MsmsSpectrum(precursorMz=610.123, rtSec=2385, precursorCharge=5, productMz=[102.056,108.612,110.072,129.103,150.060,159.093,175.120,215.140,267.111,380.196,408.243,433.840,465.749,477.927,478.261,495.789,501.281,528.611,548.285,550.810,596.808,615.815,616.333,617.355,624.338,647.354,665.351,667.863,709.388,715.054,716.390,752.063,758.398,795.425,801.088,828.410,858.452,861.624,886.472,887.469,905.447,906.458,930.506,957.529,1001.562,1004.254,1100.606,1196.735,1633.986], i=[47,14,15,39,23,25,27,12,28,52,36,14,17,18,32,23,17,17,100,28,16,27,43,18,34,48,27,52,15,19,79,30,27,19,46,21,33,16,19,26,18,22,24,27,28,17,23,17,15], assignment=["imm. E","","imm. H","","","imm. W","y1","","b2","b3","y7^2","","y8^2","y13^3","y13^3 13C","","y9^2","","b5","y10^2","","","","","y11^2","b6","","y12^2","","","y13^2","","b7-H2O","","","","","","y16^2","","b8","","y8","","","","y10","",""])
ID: HEIPAVEELEKGPWPSFVADAKQEALR (99%)
Modifications: none; Formula: C138H212N36O42; Share of listed intensity explained: 55%; Protein match: Dissimilatory sulfite reductase alpha subunit (SAMN02745219_00872, A0A1M6D9M2); Neutral mass: 3045.579 Da

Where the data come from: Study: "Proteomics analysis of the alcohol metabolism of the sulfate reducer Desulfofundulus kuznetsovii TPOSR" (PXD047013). This one is from Desulfofundulus sp. TPOSR. Experimental condition: strain: TPOSR (DSM 110707); genome: GCF_011393055.1; material: cells; treatment: methanol (20 mM) as electron donor; time: mid-exponential phase. Proteins were digested with trypsin. Which instrument and fragmentation? Orbitrap Exploris 480 and HCD.